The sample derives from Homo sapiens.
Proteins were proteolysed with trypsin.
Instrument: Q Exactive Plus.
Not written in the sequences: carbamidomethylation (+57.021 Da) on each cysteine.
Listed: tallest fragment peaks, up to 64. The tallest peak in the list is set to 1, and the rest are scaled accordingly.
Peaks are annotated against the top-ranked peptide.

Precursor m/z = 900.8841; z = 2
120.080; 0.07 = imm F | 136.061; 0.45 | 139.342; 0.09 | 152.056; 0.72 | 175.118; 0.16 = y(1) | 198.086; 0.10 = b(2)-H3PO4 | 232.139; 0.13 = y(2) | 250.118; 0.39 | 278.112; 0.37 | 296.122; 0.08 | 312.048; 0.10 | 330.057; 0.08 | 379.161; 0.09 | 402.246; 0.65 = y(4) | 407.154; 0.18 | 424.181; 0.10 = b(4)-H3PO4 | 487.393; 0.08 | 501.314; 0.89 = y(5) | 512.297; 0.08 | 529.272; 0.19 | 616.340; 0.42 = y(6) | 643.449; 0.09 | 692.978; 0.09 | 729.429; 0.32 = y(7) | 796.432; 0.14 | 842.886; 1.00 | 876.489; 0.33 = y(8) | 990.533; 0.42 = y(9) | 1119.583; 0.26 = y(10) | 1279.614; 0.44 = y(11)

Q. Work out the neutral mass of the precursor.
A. Result 1799.754 Da; calc: (m/z − 1.00728) × 2.

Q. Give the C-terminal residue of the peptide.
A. R, that is, arginine.

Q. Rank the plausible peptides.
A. QS[Phospho]PECENFLDVGLGR
Confidence: 0.99
Other candidates: none

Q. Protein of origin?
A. A-kinase anchor protein 13 (AKAP13, Q12802), residues 1410 to 1424.

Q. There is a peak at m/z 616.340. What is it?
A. At m/z 616.340: y(6), corresponding to the last 6 residues (DVGLGR), charge 1+.

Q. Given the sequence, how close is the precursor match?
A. By calculation the m/z is 900.8848, which means an error of -0.7 ppm.

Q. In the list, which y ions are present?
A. y1, y2, y4, y5, y6, y7, y8, y9, y10 and y11.